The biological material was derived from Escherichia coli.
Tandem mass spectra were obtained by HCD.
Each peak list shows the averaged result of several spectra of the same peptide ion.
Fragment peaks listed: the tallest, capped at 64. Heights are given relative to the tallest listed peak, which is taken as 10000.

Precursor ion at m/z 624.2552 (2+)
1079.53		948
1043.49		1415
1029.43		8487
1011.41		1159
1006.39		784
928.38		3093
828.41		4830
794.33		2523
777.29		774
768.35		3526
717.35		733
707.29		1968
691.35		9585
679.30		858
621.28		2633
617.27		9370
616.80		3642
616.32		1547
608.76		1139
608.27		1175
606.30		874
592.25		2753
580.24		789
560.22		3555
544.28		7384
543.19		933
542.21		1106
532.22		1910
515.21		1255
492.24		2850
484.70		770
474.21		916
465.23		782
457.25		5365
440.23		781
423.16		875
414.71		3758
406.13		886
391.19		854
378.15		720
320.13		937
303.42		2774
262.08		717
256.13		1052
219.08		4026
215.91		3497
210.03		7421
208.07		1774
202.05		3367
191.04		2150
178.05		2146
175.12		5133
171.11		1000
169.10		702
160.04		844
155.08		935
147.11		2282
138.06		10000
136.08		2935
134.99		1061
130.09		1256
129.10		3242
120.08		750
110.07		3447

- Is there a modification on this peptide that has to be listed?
  Yes. To be listed: oxidation on M2 and carbamidomethylation on C4.

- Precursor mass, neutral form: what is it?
  1246.496 Da; that is (m/z − 1.00728) times 2.

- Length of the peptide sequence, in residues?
  The peptide has 10 residues.

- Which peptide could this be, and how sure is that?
  AM(ox)TC(cam)FETTDR, 0.99

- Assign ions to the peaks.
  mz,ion
175.12,y1
391.19,y3
492.24,y4
621.28,y5
768.35,y6
928.38,y7
1029.43,y8
219.08,b2
320.13,b3
1011.41,y8-H2O
155.08,b2-CH4SO
256.13,b3-CH4SO
592.25,parent-CH4SO^2
120.08,Imm-F

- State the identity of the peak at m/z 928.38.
  m/z 928.38 is due to y7, that is, the last 7 residues (CFETTDR), charge 1+.

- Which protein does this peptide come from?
  Putative aminohydrolase SsnA (ssnA, Q46812), residues 150 to 159.

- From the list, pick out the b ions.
  b2 and b3.